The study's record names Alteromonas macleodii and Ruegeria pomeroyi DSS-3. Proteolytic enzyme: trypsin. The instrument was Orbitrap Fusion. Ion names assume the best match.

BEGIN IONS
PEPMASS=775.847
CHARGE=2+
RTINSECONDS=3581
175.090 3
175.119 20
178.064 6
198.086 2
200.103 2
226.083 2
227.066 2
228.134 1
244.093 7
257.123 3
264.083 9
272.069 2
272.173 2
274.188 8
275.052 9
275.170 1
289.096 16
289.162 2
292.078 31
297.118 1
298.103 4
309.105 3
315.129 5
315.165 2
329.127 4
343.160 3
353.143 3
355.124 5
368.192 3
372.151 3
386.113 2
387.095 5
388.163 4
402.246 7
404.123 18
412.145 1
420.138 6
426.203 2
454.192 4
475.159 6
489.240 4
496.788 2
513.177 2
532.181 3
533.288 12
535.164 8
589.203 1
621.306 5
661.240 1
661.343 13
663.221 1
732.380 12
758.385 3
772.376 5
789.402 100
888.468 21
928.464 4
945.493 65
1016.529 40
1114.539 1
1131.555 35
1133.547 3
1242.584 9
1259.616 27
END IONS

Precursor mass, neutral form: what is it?
Result 1549.679 Da; calc: (m/z − 1.00728) × 2.

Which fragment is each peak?
175.12: y1 | 200.10: internal-AQ | 228.13: internal-QV | 244.09: internal-QD | 257.12: internal-GAQ | 264.08: a2 | 274.19: y2 | 289.10: internal-C(+57.02)Q | 292.08: b2 | 315.13: internal-QDA | 343.16: internal-DAGV | 372.15: internal-QDAG | 388.16: internal-QMQ | 402.25: y3 | 404.12: internal-C(+57.02)QD | 420.14: b3 | 475.16: internal-C(+57.02)QDA | 533.29: y4 | 535.16: b4 | 621.31: y12-18^2 | 661.34: y5 | 663.22: b6 | 732.38: y6 | 772.38: y7-17 | 789.40: y7 | 888.47: y8 | 928.46: y9-17 | 945.49: y9 | 1016.53: y10 | 1114.54: y11-17 | 1131.56: y11 | 1242.58: y12-17 | 1259.62: y12

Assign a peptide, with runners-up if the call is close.
MC(+57.02)QDAGVGAQMQVR
P(correct): 99%

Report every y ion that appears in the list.
y1, y2, y3, y4, y5, y6, y7, y8, y9, y10, y11 and y12.

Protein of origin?
Microcystinase C (SPO1209, Q5LU49, Ruegeria pomeroyi), residues 338 to 351.

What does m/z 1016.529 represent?
Ion: y10. m/z: 1016.529. Corresponds to the last 10 residues (AGVGAQMQVR), charge 1+.